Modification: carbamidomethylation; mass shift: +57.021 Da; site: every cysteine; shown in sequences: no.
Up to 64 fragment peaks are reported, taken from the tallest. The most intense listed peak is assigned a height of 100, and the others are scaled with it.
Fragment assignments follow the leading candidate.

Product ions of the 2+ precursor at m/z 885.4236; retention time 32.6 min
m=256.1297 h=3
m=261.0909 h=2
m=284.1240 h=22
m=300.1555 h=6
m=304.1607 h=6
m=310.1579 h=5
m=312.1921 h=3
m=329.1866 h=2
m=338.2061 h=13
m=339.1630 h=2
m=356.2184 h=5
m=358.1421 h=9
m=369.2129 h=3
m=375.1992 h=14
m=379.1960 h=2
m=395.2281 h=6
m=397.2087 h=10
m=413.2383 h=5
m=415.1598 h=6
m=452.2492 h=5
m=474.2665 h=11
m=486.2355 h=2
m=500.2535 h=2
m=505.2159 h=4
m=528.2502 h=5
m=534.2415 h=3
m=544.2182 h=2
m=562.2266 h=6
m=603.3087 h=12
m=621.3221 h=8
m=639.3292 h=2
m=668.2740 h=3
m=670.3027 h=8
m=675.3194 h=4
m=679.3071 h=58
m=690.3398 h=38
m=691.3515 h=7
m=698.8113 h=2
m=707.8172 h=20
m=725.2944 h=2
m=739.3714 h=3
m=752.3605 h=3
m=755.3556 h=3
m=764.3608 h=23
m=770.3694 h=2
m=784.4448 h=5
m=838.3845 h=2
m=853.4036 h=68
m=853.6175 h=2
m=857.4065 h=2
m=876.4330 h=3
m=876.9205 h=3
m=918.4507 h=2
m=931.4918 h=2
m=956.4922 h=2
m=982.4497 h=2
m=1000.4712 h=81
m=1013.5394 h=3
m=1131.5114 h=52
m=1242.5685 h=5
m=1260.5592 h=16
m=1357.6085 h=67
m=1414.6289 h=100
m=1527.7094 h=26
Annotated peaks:
| m/z | ion |
|---|---|
| 304.1607 | y2 +ER |
| 375.1992 | y3 +A |
| 474.2665 | y4 +V |
| 603.3087 | y5 +E |
| 690.3398 | y6 +S |
| 853.4036 | y7 +Y |
| 1000.4712 | y8 +F |
| 1131.5114 | y9 +M |
| 1260.5592 | y10 +E |
| 1357.6085 | y11 +P |
| 679.3071 | y11++ |
| 1414.6289 | y12 +G |
| 707.8172 | y12++ |
| 1527.7094 | y13 +L |
| 764.3608 | y13++ |
| 356.2184 | b3 +EIL |
| 413.2383 | b4 +G |
| 639.3292 | b6 +PE |
| 770.3694 | b7 +M |
| 670.3027 | y11-H2O++ |
| 698.8113 | y12-H2O++ |
| 755.3556 | y13-H2O++ |
| 338.2061 | b3-H2O |
| 395.2281 | b4-H2O |
| 621.3221 | b6-H2O |
| 752.3605 | b7-H2O |
| 261.0909 | EM internal |
| 284.1240 | GPE internal |
| 300.1555 | EVA internal |
| 358.1421 | PEM internal |
| 397.2087 | LGPE internal |
| 668.2740 | PEMFY internal |
Best candidate: EILGPEMFYSEVAER
Confidence in the match: confident
Other candidates: none
Mods: none | Calculated monoisotopic mass: 1768.8342 Da | Explained intensity: 87% | Backbone bonds with an ion: 12 of 14 | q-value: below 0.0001 | Measured neutral mass: 1768.833 Da

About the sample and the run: The sample derives from Myxococcus xanthus. Recorded for this sample: material: cells; treatment: biotin 100 µM and cephalexin 35 µg/ml; time: 4 h; medium: 1% CTT liquid medium; extract: streptavidin enrichment of biotinylated proteins, on-bead tryptic digest. Proteins were proteolysed with trypsin. Spectra were recorded on Orbitrap Exploris 480 using HCD fragmentation.